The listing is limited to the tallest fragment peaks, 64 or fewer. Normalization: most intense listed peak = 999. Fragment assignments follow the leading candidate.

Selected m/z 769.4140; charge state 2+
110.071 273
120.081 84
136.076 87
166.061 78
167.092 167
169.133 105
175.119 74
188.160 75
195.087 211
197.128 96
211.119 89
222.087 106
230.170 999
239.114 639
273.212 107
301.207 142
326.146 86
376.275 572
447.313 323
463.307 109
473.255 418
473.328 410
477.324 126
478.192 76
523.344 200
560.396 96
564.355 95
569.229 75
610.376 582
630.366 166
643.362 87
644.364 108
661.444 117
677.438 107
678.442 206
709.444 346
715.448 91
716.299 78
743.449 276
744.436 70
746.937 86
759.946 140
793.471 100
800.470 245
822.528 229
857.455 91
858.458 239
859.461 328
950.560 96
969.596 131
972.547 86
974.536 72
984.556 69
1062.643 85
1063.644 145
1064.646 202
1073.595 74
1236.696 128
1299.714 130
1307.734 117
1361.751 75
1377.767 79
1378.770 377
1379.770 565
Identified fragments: 376.275 is y(1), 523.344 is y(2), 610.376 is y(3), 709.444 is y(4), 822.528 is y(5), 969.596 is y(6), 1299.714 is y(9), 239.114 is b(2), 326.146 is b(3), 569.229 is b(5), 716.299 is b(6), 211.119 is a(2), 478.192 is internal-SDQF, 110.071 is immonium H, 120.081 is immonium F, 230.170 is whole tag
Best candidate: THSDQFLVSFK(+229.16) [0.99]
Modifications: a TMT 6/10/11-plex tag on K11
Calculated monoisotopic mass: 1536.8139 Da
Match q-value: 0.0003
Source protein: ATP synthase F(1) complex subunit gamma, mitochondrial (Atp5f1c, Q91VR2)

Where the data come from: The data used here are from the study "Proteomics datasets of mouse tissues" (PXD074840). The material is from Mus musculus. Recorded for this sample: strain: C57BL/6N; sex: male and female mixed in TMT set. Protein cleavage by trypsin. The peptide ions were fragmented by HCD; the mass spectrometer was Orbitrap Exploris 240.